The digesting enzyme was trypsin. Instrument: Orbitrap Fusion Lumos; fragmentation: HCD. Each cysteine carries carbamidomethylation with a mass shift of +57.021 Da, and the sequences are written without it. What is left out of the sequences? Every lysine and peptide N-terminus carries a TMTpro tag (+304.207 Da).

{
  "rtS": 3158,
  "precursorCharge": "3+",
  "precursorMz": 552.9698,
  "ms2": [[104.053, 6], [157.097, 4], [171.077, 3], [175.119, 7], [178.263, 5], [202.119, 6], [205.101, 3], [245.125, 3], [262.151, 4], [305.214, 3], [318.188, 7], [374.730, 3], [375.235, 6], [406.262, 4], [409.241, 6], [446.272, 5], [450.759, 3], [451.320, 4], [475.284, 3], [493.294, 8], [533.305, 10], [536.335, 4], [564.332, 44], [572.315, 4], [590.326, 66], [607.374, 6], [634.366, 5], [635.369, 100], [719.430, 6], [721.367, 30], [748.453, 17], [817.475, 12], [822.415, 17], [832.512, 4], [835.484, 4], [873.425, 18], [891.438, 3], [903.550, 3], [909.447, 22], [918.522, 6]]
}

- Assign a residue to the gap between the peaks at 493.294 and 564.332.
  gap=71.038; residue=alanine (A); residue mass=71.037

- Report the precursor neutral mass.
  1655.888 Da, i.e. (m/z − 1.00728) × 3.

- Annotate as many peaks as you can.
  {"y1": 175.119, "y2": 262.151, "y3": 375.235, "y4": 446.272, "y5": 533.305, "y6": 590.326, "y7": 721.367, "y8": 822.415, "y9": 909.447, "b1": 406.262, "b2": 493.294, "b3": 564.332, "b4": 635.369, "b5": 748.453, "b6": 835.484, "y2-NH3": 245.125, "y6-H2O": 572.315, "y9-H2O": 891.438, "b2-H2O": 475.284, "b6-H2O": 817.475, "b7-H2O": 918.522, "a3": 536.335, "a4": 607.374, "imm(M)": 104.053, "intact tag": 305.214}

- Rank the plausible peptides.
  1. TSAALSTMGSAISR | 0.99